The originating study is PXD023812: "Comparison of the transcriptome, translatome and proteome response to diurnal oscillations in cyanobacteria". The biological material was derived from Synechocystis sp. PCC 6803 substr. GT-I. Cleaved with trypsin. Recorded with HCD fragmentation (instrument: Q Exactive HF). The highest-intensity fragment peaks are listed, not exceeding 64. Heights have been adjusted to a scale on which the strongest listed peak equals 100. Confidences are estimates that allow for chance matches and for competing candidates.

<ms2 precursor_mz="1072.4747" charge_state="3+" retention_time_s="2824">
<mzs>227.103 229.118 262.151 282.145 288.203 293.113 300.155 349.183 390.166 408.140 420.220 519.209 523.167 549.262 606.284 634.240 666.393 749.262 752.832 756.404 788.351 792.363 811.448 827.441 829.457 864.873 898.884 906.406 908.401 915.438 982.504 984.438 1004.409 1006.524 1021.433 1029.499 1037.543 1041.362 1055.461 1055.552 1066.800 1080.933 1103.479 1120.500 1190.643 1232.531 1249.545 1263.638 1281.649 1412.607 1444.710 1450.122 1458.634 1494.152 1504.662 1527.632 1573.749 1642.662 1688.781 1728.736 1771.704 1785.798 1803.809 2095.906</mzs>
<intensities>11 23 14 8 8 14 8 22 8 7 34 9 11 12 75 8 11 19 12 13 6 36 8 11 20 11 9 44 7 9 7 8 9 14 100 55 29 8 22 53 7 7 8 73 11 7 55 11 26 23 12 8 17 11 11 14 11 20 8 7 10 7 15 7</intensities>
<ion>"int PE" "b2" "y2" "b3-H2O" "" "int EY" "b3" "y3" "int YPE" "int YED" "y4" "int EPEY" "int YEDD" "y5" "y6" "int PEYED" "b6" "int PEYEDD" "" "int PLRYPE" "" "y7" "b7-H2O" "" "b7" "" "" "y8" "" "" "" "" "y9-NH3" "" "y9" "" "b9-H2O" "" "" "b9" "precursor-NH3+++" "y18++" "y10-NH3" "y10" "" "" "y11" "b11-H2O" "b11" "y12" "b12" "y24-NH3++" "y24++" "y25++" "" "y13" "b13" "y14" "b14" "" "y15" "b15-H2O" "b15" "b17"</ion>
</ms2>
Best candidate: EVAPLRYPEPEYEDDYEVDNWGEASSR
Certainty: 99%
Runners-up: none
Modifications: none
Chemical formula: C141H199N35O52
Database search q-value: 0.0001
Taxon: Synechocystis sp.
Neutral mass: 3214.402 Da